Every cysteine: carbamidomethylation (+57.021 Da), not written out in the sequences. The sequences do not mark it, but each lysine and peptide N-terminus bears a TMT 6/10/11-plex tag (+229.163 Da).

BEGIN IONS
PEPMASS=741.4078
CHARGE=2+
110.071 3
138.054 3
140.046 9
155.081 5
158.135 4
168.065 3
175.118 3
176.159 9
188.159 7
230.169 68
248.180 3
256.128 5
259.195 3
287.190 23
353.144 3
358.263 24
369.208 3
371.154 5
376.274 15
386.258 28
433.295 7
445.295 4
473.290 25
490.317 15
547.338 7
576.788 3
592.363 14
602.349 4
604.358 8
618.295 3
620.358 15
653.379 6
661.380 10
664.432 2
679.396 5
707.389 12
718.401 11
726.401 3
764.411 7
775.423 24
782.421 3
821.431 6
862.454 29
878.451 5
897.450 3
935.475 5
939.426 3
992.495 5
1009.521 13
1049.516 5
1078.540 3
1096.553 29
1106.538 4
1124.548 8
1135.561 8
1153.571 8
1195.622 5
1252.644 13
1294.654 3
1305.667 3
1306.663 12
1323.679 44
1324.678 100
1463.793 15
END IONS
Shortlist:
- GVSFSGGGGGGGK, almost certain, 99%
Calculated monoisotopic mass: 1480.8040 Da | Mass error: -2.0 ppm | Share of listed intensity explained: 59% | Backbone bonds with an ion: 12 of 12 | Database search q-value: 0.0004 | Source protein: MARVEL domain-containing protein (NEMVEDRAFT_v1g240136, A7RRC7) | Organism: Nematostella vectensis | Neutral mass: 1480.801 Da
Fragment matches: y1 (376.274); y2 (433.295); y3 (490.317); y4 (547.338); y5 (604.358); y6 (661.380); y7 (718.401); y8 (775.423); y9 (862.454); y10 (1009.521); y11 (1096.553); y12 (1195.622); b1 (287.190); b2 (386.258); b3 (473.290); b4 (620.358); b5 (707.389); b6 (764.411); b7 (821.431); b8 (878.451); b9 (935.475); b10 (992.495); b11 (1049.516); b12 (1106.538); y11-H2O (1078.540); b4-H2O (602.349); a1 (259.195); a2 (358.263); a3 (445.295); a4 (592.363); a5 (679.396); tag ion (230.169)

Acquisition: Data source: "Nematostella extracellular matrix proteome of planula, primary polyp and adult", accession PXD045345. The sample originates from Nematostella vectensis. Sample details: material: decellularized mesoglea (extracellular matrix). The peptides come from proteins digested with trypsin. Acquisition was done on Q Exactive.